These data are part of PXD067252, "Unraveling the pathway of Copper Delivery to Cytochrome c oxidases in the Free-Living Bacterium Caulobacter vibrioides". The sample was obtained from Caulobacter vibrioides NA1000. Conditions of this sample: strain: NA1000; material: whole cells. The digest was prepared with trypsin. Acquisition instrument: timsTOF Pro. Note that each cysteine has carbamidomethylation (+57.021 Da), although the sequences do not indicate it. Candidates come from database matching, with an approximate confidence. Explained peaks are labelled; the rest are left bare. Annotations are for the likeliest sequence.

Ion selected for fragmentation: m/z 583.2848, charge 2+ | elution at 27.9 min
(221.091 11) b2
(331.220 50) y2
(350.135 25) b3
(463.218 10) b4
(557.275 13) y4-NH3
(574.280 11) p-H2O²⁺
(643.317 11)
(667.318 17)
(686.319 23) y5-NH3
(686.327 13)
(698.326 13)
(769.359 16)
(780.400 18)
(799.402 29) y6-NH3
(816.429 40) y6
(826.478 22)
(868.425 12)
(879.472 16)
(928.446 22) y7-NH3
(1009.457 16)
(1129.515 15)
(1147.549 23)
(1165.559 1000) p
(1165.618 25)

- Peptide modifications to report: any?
  No, none to report.

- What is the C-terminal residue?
  Residue: arginine (R).

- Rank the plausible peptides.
  1. GYELEQDRR	99%

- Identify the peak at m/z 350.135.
  Peak at m/z 350.135, assigned b3: the first 3 residues (GYE), charge 1+.